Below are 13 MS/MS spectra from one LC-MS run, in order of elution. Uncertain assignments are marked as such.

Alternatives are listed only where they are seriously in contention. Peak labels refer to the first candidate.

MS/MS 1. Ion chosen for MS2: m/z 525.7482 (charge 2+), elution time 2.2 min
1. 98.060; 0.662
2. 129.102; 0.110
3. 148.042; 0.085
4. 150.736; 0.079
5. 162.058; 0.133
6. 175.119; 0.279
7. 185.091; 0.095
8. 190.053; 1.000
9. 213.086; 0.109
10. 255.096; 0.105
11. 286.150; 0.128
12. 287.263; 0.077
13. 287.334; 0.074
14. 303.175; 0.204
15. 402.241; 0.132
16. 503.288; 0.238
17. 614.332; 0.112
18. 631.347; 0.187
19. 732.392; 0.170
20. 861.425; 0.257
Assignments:
y1+ +R	175.119
y2+ +Q	303.175
y3+ +V	402.241
y4+ +T	503.288
y5+ +Q	631.347
y6+ +T	732.392
y7+ +E	861.425
b1+ +[+42.0106]-M[+15.9949]	190.053
y2-NH3+	286.150
y5-NH3+	614.332
b2-CH4SO+	255.096
a1+	162.058
Top hit: [+42.0106]-M[+15.9949]ETQTVQR
Est. probability: 99%
Other contenders: none found
Observed mass: 1049.482 Da

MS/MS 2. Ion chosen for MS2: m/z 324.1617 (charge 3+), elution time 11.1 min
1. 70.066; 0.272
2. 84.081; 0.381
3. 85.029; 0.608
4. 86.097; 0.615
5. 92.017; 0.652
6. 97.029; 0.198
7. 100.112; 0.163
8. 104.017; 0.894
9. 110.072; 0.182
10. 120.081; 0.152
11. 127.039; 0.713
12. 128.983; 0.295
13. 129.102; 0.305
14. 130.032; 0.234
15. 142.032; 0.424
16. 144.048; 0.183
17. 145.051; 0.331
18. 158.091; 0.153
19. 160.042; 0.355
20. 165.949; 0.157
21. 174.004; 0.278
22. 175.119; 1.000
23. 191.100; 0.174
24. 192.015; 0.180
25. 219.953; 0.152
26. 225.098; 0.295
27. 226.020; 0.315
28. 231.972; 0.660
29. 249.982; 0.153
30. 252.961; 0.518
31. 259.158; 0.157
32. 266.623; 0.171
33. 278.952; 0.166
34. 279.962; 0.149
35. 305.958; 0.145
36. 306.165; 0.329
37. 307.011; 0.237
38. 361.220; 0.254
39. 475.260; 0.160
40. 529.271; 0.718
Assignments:
y1+ +R	175.119
y1-NH3+	158.091
L/I immonium	86.097
H immonium	110.072
Top hit: ISHQSQDR
Est. probability: 60%
Other contenders: anything else [40%]
Observed mass: 969.463 Da

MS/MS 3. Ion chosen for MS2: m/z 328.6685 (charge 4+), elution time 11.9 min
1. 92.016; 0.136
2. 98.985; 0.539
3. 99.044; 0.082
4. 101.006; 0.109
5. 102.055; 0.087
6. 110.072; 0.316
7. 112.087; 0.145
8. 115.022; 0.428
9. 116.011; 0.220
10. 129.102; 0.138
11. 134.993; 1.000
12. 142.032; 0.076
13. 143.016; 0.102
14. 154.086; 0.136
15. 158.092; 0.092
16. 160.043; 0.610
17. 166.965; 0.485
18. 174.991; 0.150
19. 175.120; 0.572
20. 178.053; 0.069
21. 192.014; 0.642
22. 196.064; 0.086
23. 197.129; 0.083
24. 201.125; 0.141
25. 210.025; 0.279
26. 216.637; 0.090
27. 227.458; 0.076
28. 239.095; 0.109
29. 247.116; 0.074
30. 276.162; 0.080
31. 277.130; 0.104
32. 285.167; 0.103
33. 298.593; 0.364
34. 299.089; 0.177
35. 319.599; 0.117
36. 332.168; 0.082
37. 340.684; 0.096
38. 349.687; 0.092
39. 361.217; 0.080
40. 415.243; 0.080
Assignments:
y1+ +R	175.120
y3++ +TR	216.637
y4++ +H	285.167
y5++ +E	349.687
y1-NH3+	158.092
y3-NH3+	415.243
y4-H2O++	276.162
y5-H2O++	340.684
a2+	201.125
E immonium	102.055
H immonium	110.072
R-NH3 immonium	112.087
Top hit: DLRNDEHTRR
Est. probability: 90%
Other contenders: none found
Source protein: Transforming protein RhoA (Rhoa, Q9QUI0); Protein positions: 120-129; Observed mass: 1310.645 Da

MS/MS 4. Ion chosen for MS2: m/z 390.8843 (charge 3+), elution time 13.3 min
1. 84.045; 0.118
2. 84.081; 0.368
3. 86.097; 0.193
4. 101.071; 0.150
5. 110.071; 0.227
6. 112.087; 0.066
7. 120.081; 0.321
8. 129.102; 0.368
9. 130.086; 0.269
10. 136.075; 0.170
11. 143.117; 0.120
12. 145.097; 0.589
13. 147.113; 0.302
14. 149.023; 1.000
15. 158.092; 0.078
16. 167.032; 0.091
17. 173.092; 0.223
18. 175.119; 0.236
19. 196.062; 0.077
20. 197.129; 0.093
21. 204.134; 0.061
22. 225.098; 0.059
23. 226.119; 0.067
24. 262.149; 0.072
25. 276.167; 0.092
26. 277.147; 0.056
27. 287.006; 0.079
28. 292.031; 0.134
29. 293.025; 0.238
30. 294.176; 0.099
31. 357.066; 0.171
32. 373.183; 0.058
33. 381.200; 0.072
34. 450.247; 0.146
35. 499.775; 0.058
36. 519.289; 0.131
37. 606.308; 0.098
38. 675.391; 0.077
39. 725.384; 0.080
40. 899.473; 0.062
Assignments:
y1+ +K	147.113
y2+ +F	294.176
y5+ +PGA	519.289
y6+ +R	675.391
y8+ +SH	899.473
y8++	450.247
y9++ +V	499.775
b2+ +TA	173.092
y1-H2O+	129.102
y1-NH3+	130.086
y2-H2O+	276.167
a2+	145.097
int. PGA	226.119
int. PGAF	373.183
int. SHR	381.200
K-NH3 immonium	84.081
H immonium	110.071
R-NH3 immonium	112.087
F immonium	120.081
Top hit: TAVSHRPGAFK
Est. probability: 99%
Other contenders: none found
Source protein: Myeloid-derived growth factor (Mydgf, Q9CPT4); Protein positions: 139-149; Observed mass: 1169.631 Da

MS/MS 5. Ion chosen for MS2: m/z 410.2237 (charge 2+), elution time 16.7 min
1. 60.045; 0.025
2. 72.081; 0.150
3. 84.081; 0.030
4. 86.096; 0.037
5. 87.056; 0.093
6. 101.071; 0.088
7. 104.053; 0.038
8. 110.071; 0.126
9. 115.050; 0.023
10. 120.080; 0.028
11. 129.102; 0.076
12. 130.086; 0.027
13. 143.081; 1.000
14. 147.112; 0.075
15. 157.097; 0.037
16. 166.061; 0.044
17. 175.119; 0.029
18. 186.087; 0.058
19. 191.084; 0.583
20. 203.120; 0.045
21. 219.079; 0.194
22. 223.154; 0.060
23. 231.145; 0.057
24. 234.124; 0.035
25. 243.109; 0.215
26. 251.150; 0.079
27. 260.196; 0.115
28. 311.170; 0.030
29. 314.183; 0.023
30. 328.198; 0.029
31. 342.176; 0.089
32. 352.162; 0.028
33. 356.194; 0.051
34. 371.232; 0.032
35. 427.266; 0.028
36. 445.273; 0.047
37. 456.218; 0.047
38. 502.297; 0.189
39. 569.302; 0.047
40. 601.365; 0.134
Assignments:
y1+ +K	147.112
y2+ +L	260.196
y4+ +GQ	445.273
y5+ +G	502.297
y6+ +V	601.365
b2+ +SM	219.079
y1-H2O+	129.102
y1-NH3+	130.086
y3-NH3+	371.232
y4-H2O+	427.266
a1+	60.045
a2+	191.084
int. GGQ	243.109
int. VGGQ	342.176
int. GGQL	356.194
V immonium	72.081
K-NH3 immonium	84.081
L/I immonium	86.096
Q immonium	101.071
M immonium	104.053
Top hit: SMVGGQLK
Est. probability: 99%
Other contenders: none found
Source protein: Complexin-3 (Cplx3, Q8R1B5); Protein positions: 7-14; Observed mass: 818.433 Da

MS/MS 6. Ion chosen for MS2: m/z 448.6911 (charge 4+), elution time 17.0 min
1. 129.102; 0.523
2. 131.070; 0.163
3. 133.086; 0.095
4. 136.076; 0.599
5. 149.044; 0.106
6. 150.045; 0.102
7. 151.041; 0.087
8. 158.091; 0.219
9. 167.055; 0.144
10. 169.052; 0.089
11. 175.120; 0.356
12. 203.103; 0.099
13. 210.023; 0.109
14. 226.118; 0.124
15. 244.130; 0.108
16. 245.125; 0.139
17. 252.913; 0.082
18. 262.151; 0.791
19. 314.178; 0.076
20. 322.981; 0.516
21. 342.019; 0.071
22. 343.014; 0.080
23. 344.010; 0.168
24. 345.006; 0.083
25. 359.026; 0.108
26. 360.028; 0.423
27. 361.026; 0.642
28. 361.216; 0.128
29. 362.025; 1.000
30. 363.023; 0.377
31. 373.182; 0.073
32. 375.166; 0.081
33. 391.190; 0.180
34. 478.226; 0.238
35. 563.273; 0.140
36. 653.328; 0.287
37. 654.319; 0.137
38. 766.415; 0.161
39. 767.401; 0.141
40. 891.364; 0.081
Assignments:
y1+ +R	175.120
y2+ +S	262.151
y3+ +E	391.190
y4+ +S	478.226
b2+ +DK	244.130
b3+ +M	375.166
y1-NH3+	158.091
y2-NH3+	245.125
y3-H2O+	373.182
b2-H2O+	226.118
Y immonium	136.076
Top hit: DKMMNGSHYSYSESR
Est. probability: 90%
Other contenders: none found
Source protein: Parkinson disease protein 7 homolog (Park7, Q99LX0); Protein positions: 131-145; Observed mass: 1790.735 Da

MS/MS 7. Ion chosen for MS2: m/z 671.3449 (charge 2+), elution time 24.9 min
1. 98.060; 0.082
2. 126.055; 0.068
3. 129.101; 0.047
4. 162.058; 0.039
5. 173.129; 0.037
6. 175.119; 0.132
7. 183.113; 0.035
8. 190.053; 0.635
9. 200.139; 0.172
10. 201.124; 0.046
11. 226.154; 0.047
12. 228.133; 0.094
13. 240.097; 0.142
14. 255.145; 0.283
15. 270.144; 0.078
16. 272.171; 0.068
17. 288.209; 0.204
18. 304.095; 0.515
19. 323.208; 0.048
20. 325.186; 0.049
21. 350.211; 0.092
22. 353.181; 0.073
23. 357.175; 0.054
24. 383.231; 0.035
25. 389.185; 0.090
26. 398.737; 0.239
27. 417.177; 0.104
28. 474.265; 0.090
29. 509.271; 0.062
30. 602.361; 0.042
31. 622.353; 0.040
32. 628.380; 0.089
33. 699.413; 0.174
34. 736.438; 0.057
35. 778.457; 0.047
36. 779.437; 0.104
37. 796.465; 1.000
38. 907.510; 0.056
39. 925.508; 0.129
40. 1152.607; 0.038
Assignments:
y1+ +R	175.119
y4+ +GEI	474.265
y5+ +K	602.361
y6+ +P	699.413
y6++	350.211
y7+ +P	796.465
y7++	398.737
y8+ +E	925.508
b1+ +[+42.0106]-M[+15.9949]	190.053
b2+ +N	304.095
b3+ +L	417.177
y7-H2O+	778.457
y7-NH3+	779.437
b2-CH4SO+	240.097
b3-CH4SO+	353.181
a1+	162.058
a3+	389.185
int. NL-CO	200.139
int. PK	226.154
int. NL	228.133
int. PPK	323.208
int. NLE	357.175
int. PPKGE	509.271
int. PPKGEI	622.353
Top hit: [+42.0106]-M[+15.9949]NLEPPKGEIR
Est. probability: 99%
Other contenders: none found
Source protein: Retinal rod rhodopsin-sensitive cGMP 3',5'-cyclic phosphodiesterase subunit gamma (Pde6g, P09174); Protein positions: 1-11; Observed mass: 1340.675 Da

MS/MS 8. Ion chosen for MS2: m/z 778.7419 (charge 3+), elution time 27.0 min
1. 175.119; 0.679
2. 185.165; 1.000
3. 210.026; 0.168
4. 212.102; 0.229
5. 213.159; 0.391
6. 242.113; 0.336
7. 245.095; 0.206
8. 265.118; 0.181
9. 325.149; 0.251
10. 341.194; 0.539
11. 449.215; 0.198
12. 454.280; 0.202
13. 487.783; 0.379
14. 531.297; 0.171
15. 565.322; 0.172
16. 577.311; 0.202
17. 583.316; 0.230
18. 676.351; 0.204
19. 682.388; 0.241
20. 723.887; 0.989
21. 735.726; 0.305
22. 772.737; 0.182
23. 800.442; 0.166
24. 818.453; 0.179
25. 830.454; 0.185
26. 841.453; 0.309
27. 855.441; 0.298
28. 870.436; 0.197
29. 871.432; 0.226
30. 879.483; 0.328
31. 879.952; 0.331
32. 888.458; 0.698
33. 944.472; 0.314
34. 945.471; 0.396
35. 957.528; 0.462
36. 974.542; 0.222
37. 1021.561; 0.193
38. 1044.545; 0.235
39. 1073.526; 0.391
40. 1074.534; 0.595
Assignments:
y1+ +R	175.119
y4+ +SFR	565.322
y8++	487.783
y9++ +S	531.297
y13++	723.887
y18++	1021.561
y19+++ +Y	735.726
b3+ +EYR	449.215
b4+ +K	577.311
b7+ +PVD	888.458
b8+ +W	1074.534
y5-NH3+	676.351
y8-NH3+	957.528
b7-NH3+	871.432
a2+	265.118
parent-H2O+++	772.737
Top hit: EYRKPVDWGAASPAIQSFRR
Est. probability: 90%
Other contenders: none found
Source protein: Gamma-crystallin S (Crygs, O35486); Protein positions: 156-175; Observed mass: 2333.204 Da

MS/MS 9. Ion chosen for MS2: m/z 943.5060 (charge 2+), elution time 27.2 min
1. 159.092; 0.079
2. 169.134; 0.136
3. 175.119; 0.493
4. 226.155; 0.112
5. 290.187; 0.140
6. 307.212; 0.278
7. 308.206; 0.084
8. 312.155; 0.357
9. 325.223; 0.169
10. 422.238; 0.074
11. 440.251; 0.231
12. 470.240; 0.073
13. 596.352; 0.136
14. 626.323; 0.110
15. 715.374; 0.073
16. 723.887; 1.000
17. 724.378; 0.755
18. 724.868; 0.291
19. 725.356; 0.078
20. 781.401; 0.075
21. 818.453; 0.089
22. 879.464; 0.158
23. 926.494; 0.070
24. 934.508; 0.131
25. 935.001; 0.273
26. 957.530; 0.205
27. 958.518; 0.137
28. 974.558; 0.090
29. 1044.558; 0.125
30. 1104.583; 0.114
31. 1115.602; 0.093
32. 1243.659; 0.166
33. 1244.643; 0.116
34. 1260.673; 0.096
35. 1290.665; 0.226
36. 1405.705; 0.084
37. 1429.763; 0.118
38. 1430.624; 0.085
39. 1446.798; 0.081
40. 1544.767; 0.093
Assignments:
y1+ +R	175.119
y8+	974.558
y12+	1260.673
y13++ +W	723.887
y14++ +D	781.401
y16++ +PV	879.464
b2+ +KP	226.155
b3+ +V	325.223
b4+ +D	440.251
b5+ +W	626.323
y8-NH3+	957.530
y9-NH3+	1044.558
y10-NH3+	1115.602
y12-NH3+	1243.659
y13-NH3++	715.374
y14-NH3+	1544.767
b3-H2O+	307.212
b4-H2O+	422.238
parent-H2O++	934.508
parent-NH3++	935.001
int. PVD	312.155
W immonium	159.092
Top hit: KPVDWGAASPAIQSFRR
Est. probability: 90%
Other contenders: none found
Source protein: Gamma-crystallin S (Crygs, O35486); Protein positions: 159-175; Observed mass: 1884.997 Da

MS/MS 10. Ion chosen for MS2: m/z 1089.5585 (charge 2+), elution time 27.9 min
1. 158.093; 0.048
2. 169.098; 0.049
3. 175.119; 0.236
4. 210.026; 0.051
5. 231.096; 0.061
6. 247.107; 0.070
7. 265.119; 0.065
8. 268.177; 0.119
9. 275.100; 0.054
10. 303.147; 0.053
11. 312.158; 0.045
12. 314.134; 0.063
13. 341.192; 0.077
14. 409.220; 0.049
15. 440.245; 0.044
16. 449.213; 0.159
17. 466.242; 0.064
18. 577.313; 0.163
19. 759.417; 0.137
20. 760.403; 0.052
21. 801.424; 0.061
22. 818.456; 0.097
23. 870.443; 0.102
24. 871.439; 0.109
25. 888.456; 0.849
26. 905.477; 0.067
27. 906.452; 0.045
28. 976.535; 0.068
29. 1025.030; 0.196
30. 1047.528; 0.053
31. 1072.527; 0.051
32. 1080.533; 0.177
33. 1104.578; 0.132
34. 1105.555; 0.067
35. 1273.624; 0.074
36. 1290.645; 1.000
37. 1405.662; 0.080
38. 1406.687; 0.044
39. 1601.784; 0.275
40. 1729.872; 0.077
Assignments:
y1+ +R	175.119
y3+ +SF	409.220
y7+	818.456
y8+ +S	905.477
y9+ +A	976.535
y11+ +GA	1104.578
y12+ +W	1290.645
y13+ +D	1405.662
y15+ +PV	1601.784
y16+ +K	1729.872
y18++ +YR	1025.030
b3+ +EYR	449.213
b4+ +K	577.313
b7+ +PVD	888.456
b11+	1273.624
y1-NH3+	158.093
y7-NH3+	801.424
b2-H2O+	275.100
b7-H2O+	870.443
b7-NH3+	871.439
a2+	265.119
parent-H2O++	1080.533
int. PA	169.098
Top hit: EYRKPVDWGAASPAIQSFR
Est. probability: 99%
Other contenders: none found
Source protein: Gamma-crystallin S (Crygs, O35486); Protein positions: 156-174; Observed mass: 2177.102 Da

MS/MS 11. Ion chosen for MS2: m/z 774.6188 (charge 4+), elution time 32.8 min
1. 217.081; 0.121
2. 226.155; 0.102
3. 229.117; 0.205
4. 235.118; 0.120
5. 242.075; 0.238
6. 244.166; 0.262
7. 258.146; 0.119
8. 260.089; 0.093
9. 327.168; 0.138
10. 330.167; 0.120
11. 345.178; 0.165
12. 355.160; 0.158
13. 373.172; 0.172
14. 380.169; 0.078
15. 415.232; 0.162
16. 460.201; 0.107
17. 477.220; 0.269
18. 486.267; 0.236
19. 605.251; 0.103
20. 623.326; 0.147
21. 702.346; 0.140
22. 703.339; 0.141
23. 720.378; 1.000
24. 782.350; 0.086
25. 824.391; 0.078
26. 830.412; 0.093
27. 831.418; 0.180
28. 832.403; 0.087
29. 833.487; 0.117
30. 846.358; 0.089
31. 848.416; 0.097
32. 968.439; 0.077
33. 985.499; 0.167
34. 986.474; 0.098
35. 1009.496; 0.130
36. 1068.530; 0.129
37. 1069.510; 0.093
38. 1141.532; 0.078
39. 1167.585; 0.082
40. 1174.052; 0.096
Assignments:
y2+ +PK	244.166
y4+ +GN	415.232
y5+ +A	486.267
y6+ +H	623.326
y7+ +P	720.378
y9+ +HQ	985.499
y2-H2O+	226.155
y8-NH3+	831.418
y10-CH4SO+	1068.530
int. DSG-H2O	242.075
int. SGI	258.146
int. DSG	260.089
int. ISE	330.167
int. SGIS	345.178
int. LDSG	373.172
int. HAGN	380.169
int. PHAGN	477.220
Top hit: TVLDSGISELM[+15.9949]THMWFVM[+15.9949]HQPHAGNPK
Est. probability: 20%
Other contenders: TVLDSGISELMTHM[+15.9949]WFVM[+15.9949]HQPHAGNPK [20%]; TVLDSGISELM[+15.9949]THM[+15.9949]WFVMHQPHAGNPK [20%]; anything else [40%]
Observed mass: 3094.446 Da

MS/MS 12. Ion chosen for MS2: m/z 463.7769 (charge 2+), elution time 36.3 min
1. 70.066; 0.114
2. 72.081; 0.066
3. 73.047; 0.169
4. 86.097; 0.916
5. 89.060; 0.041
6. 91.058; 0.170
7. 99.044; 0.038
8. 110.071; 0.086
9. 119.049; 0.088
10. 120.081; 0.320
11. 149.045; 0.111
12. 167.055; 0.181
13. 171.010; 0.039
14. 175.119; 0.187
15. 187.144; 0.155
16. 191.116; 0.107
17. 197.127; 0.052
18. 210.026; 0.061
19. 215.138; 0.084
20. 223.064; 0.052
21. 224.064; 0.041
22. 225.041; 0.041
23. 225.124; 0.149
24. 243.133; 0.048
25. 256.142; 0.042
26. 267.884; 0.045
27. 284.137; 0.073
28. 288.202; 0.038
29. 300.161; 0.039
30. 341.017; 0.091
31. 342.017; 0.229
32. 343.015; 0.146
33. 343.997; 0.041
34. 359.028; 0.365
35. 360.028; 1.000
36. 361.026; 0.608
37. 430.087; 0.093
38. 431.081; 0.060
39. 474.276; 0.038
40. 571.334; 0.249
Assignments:
y1+ +R	175.119
y2+ +L	288.202
y3+ +W	474.276
y4+ +P	571.334
b2+ +[+42.0106]-SL	243.133
b2-H2O+	225.124
a2+	215.138
P immonium	70.066
L/I immonium	86.097
Top hit: [+42.0106]-SLIPWLR
Est. probability: 50%
Other contenders: [+42.0106]-SLIPWIR [50%]
Observed mass: 925.539 Da

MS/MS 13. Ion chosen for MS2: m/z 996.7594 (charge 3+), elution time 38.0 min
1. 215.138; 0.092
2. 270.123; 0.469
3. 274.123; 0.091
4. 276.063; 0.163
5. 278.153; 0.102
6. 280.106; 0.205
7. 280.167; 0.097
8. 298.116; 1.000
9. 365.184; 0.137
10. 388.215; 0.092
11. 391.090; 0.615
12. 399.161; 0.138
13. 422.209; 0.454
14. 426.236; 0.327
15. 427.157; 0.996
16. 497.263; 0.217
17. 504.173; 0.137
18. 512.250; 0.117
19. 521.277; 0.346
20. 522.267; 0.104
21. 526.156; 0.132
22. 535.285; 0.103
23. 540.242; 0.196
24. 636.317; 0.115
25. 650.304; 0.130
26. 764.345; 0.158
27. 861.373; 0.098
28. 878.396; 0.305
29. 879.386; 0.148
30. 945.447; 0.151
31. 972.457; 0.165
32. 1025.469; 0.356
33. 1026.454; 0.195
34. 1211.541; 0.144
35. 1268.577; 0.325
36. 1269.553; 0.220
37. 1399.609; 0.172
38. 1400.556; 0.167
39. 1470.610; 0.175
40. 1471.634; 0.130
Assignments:
y2+ +MK	278.153
y3+ +S	365.184
y4+ +G	422.209
y5+ +V	521.277
y8+ +NNE	878.396
y9+ +F	1025.469
y10+ +W	1211.541
y11+ +G	1268.577
y12+ +M	1399.609
b2+ +[-17.0265]-QW	298.116
b3+ +E	427.157
b4+ +I	540.242
y8-NH3+	861.373
b2-H2O+	280.106
a2+	270.123
a3+	399.161
a4+	512.250
int. IC[+57.0215]	274.123
int. C[+57.0215]D	276.063
int. C[+57.0215]DD	391.090
int. PSLQ	426.236
int. IC[+57.0215]DD	504.173
Top hit: [-17.0265]-QWEIC[+57.0215]DDYPSLQAMGWFNNEVGSMK
Est. probability: 99%
Other contenders: none found
Observed mass: 2987.256 Da

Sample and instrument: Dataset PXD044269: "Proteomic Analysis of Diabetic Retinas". Sample: Mus musculus. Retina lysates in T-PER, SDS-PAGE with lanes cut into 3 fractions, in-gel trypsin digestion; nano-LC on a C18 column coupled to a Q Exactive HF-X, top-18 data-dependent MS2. Digestion of the proteins employed trypsin. Precursors were fragmented using HCD.